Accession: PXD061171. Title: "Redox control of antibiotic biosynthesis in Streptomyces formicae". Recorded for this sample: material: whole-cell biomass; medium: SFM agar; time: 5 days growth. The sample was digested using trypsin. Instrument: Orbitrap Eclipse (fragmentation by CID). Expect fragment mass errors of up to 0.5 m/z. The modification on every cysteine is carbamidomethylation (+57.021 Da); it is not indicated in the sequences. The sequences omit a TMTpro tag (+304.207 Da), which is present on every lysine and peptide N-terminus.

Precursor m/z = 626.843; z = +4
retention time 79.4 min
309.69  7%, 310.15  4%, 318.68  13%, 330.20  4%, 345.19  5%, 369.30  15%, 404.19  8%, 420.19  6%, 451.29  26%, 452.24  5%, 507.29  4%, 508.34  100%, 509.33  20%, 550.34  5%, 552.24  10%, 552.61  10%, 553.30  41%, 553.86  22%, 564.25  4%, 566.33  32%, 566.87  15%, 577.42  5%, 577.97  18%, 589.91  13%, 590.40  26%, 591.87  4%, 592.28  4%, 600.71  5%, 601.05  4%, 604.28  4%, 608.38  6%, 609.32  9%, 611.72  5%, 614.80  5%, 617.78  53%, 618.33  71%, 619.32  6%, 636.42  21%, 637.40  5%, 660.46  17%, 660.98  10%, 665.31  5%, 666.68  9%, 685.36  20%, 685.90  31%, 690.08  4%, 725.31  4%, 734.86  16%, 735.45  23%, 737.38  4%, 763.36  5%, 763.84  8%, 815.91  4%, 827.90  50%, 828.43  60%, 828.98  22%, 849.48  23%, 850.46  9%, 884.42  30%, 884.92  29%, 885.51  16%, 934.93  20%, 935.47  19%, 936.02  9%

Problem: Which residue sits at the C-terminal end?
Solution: It is lysine (K).

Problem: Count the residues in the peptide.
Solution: Residues: 18.

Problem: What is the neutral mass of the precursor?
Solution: It comes to 2503.343 Da, via (m/z − 1.00728) × 4.

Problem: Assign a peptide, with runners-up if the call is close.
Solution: DPASAPHFMPIGELTQGK, 0.99

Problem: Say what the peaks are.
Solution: 451.29 y1 +K | 508.34 y2 +G | 636.42 y3 +Q | 318.68 y3++ | 737.38 y4 +T | 369.30 y4++ | 420.19 b1 +D | 734.86 b11++ | 763.84 b12++ +G | 827.90 b13++ +E | 884.42 b14++ +L | 934.93 b15++ +T | 618.33 y3-H2O | 452.24 y1 iso1 | 509.33 y2 iso1 | 619.32 y3-H2O iso1 | 637.40 y3 iso1

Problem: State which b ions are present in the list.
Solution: b1, b11, b12, b13, b14 and b15.